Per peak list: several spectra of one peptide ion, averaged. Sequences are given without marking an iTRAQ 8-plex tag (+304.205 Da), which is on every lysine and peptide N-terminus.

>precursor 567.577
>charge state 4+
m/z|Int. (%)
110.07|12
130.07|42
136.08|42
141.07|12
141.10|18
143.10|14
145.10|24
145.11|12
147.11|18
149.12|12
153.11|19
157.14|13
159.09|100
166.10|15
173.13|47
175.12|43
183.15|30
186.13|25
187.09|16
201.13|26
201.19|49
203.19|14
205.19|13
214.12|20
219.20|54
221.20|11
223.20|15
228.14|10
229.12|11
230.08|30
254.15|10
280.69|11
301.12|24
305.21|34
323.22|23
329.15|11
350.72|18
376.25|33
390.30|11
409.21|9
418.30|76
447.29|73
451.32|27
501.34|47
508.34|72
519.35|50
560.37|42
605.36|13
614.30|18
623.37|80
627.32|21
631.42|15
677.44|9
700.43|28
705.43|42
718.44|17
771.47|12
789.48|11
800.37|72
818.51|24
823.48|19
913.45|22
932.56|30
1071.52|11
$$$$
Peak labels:
159.09,W immonium
623.37,y3
418.30,b1
508.34,y2
519.35,b2
501.34,b2-H2O
705.43,b3
305.21,whole tag
932.56,b5
451.32,y1
818.51,b4
301.12,internal-NDA
823.48,y5
718.44,y4-H2O
605.36,y3-H2O
329.15,internal-VND
390.30,a1
677.44,a3
ID: LTWLNVNDALSIDGK [99%]
Modifications: only the fixed ones; Explained intensity: 38%; Cleavages seen: 9 of 14; From protein: Inhibitor of vertebrate lysozyme (ivy, P0AD59); Species: Escherichia coli; Order not fixed by the main ion series: V6-L10, S11-I12

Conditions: The biological source of the sample is Escherichia coli. The method of fragmentation was HCD.